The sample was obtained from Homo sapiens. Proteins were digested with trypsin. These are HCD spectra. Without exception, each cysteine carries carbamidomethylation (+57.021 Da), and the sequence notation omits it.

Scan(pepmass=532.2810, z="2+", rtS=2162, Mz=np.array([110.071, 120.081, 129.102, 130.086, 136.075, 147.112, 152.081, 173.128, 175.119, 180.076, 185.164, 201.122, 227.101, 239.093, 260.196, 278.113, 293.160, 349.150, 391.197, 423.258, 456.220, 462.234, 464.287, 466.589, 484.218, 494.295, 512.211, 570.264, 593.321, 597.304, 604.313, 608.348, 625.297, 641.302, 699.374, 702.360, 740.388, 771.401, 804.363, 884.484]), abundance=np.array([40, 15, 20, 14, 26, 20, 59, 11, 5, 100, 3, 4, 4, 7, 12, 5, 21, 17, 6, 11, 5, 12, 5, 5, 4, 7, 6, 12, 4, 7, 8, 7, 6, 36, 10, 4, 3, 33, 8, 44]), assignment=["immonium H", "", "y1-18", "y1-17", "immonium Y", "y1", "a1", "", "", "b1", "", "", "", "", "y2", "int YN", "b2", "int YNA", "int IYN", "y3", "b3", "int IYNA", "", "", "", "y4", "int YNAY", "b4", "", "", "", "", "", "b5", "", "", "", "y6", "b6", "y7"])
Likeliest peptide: (ac)-HIYNAYLK
How sure: 0.99
Also possible: -
Formula: C51H74N12O13 | Share of listed intensity explained: 82% | Source protein: Peroxisome proliferator-activated receptor delta (PPARD, Q03181) | Precursor neutral mass: 1062.547 Da | Residues whose order the peaks leave open: none